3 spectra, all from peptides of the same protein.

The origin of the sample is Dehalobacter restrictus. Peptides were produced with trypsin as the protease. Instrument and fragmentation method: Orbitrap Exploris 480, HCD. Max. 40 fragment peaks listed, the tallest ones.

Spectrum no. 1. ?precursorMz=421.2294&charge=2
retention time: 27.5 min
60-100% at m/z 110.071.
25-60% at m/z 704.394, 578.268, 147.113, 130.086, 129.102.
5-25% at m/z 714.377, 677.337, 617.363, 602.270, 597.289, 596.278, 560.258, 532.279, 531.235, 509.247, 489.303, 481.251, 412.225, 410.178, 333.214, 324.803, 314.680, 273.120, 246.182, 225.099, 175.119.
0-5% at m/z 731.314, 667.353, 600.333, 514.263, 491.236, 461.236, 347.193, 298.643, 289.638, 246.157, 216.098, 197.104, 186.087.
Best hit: HSQGVSVK
Estimated confidence: very high, 99%
Not ruled out: nothing close
Annotation: 147.11 y1; 246.18 y2; 333.21 y3; 489.30 y5; 617.36 y6; 704.39 y7; 225.10 b2; 410.18 b4; 509.25 b5; 596.28 b6; 298.64 b6++; 129.10 y1-H2O; 130.09 y1-NH3; 600.33 y6-NH3; 491.24 b5-H2O; 578.27 b6-H2O; 289.64 b6-H2O++; 677.34 b7-H2O; 197.10 a2; 481.25 a5; 412.23 precursor-H2O++; 186.09 int(QG); 216.10 int(SQ); 273.12 int(SQG); 110.07 imm H

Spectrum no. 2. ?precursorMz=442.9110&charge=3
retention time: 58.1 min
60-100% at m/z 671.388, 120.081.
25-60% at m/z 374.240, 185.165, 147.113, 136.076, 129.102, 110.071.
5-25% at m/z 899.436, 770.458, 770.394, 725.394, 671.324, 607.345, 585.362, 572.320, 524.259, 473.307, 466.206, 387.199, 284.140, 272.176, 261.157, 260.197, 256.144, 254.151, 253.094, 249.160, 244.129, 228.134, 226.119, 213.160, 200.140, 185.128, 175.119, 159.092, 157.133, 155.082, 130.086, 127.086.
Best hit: NLDHLNFVLNK
Estimated confidence: very high, 99%
Not ruled out: nothing close
Annotation: 147.11 y1; 261.16 y2; 374.24 y3; 473.31 y4; 228.13 b2; 129.10 y1-H2O; 130.09 y1-NH3; 244.13 y2-NH3; 200.14 a2; 110.07 imm H; 120.08 imm F

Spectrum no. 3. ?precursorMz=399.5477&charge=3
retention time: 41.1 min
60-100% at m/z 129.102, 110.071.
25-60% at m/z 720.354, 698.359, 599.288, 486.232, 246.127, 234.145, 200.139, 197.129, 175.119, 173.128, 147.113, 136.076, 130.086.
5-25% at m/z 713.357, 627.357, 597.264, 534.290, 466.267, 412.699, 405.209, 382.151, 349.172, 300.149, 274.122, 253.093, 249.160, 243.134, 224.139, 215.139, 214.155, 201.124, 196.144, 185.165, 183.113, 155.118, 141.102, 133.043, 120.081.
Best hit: QLLEVQHDSK
Estimated confidence: very high, 99%
Not ruled out: nothing close
Annotation: 147.11 y1; 234.15 y2; 349.17 y3; 486.23 y4; 713.36 y6; 129.10 y1-H2O; 130.09 y1-NH3; 597.26 y5-NH3; 412.70 y7-H2O++; 224.14 b2-H2O; 466.27 b4-H2O; 214.16 a2; 110.07 imm H

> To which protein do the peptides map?
GTP diphosphokinase (GQ588_08920, A0A857DK40).

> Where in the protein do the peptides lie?
QLLEVQHDSK (359-368), HSQGVSVK (569-576), NLDHLNFVLNK (693-703).

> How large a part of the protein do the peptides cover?
Coverage by residue: 29 of 722 (4%).